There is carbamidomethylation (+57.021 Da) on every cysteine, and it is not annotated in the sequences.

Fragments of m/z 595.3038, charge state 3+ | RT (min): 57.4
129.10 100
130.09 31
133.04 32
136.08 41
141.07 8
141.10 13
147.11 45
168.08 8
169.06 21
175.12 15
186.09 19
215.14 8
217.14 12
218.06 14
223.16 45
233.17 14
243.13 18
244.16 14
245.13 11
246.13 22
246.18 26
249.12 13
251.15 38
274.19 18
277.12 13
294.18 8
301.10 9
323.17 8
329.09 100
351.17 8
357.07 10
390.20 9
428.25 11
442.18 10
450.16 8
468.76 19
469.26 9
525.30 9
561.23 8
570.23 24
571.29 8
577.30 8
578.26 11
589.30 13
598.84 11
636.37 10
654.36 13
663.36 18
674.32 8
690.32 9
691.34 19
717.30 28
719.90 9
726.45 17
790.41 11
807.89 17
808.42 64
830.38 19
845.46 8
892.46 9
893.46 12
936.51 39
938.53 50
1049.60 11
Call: QGCIEFIKGDNYLVK
Estimated confidence: 0.99
Modified residues: only the fixed ones | Calculated mass: 1782.8975 Da | Precursor error: -4.4 ppm | Matched intensity: 65%
Assigned peaks:
329.09 → b3-NH3
129.10 → y1-H2O
808.42 → y7
147.11 → y1
136.08 → imm Y
936.51 → y8
133.04 → imm C(cam)
130.09 → y1-NH3
717.30 → b6-H2O
246.18 → y2
570.23 → b5-H2O
169.06 → b2-NH3
468.76 → y8^2
186.09 → b2
830.38 → b7-H2O
663.36 → y11^2
243.13 → internal IE
218.06 → internal GC
277.12 → internal EF
589.30 → precursor-H2O^3
654.36 → y11-H2O^2
249.12 → internal EF-CO
790.41 → y7-H2O
598.84 → y10^2
1049.60 → y9
636.37 → y5
442.18 → b4-NH3
719.90 → y12^2
892.46 → precursor^2
390.20 → internal IEF
525.30 → y9^2
168.08 → b2-H2O
215.14 → internal IE-CO
450.16 → internal GDNY

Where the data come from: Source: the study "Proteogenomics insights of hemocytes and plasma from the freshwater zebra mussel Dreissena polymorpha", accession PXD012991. Sample from Dreissena polymorpha. Proteolysis: trypsin. Acquired on Q Exactive.